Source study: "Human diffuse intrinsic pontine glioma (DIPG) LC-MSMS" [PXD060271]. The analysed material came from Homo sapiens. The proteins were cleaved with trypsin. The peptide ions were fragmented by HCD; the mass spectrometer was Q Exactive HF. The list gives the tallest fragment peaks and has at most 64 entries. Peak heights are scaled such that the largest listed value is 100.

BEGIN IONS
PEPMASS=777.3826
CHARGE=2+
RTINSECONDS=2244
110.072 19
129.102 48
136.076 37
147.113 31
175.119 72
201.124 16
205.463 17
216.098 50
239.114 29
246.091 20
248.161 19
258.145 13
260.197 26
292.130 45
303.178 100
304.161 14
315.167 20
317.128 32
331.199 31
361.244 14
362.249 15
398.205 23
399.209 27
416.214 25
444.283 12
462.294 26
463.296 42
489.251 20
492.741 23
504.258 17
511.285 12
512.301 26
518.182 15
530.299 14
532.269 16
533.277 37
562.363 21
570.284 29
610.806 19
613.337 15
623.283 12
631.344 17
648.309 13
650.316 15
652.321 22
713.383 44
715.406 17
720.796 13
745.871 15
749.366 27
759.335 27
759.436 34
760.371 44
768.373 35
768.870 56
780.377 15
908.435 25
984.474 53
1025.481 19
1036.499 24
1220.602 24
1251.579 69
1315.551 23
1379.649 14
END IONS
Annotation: 175.12 y1 +R, 303.18 y2 +Q, 984.47 y9, 492.74 y9++, 246.09 b2 +C[Propionamide]A, 317.13 b3 +A, 570.28 b5 +PR, 1025.48 b10, 1251.58 b12 +PE, 1379.65 b13 +Q, 1220.60 y11-NH3, 610.81 y11-NH3++, 768.37 prec-H2O++, 768.87 prec-NH3++
Proposed peptide: C[Propionamide]AAPRPPSSSPEQR [0.40]; or another sequence or form [0.60]